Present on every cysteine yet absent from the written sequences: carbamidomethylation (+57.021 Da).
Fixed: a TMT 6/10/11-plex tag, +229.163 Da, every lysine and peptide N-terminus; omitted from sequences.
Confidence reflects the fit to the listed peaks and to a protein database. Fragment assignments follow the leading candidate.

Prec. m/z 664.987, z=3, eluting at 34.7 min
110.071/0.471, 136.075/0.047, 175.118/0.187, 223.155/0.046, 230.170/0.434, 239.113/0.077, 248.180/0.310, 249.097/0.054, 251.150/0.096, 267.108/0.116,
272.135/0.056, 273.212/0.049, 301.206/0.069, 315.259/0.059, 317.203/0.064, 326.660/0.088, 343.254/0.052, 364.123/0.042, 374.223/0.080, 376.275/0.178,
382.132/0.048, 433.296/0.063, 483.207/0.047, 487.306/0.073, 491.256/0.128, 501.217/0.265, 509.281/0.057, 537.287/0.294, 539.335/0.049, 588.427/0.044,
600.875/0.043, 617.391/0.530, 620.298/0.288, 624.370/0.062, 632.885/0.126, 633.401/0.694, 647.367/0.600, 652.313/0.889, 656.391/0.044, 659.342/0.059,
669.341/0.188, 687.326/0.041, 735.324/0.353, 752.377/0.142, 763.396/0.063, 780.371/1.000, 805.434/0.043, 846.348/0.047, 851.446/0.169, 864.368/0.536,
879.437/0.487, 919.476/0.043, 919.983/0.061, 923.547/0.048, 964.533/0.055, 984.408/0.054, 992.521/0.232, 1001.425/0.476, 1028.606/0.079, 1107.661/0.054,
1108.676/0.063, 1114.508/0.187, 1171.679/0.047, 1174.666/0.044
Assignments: 175.118: y1, 491.256: y4, 620.298: y5, 735.324: y6, 864.368: y7, 1001.425: y8, 501.217: y8++, 1114.508: y9, 317.203: b1, 374.223: b2, 537.287: b3, 652.313: b4, 780.371: b5, 879.437: b6, 992.521: b7, 687.326: b10++, 272.135: y2-NH3, 846.348: y7-H2O, 752.377: a5, 851.446: a6, 964.533: a7, 223.155: internal LH-CO, 239.113: internal HE-CO, 249.097: internal HE-H2O, 251.150: internal LH, 267.108: internal HE, 364.123: internal HED-H2O, 382.132: internal HED, 110.071: imm(H), 136.075: imm(Y), 230.170: intact tag
First choice: SGYDQVLHEDETTNR
Est. probability: 99%
Modified residues: only the fixed ones
Share of listed intensity explained: 64%
Bond coverage: 12 of 14
Measured neutral mass: 1991.939 Da
Termini: one end was not made by the enzyme
Residues whose order the peaks leave open: T12-N14

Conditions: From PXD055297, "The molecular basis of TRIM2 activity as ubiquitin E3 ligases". Species in the dataset: Homo sapiens and Mus musculus. Sample details: method: TMT isobaric labelling, high pH reversed-phase fractionation, nanoLC-MS/MS DDA; fraction: fraction 3. The peptides result from digestion with trypsin. The experiment used HCD for fragmentation.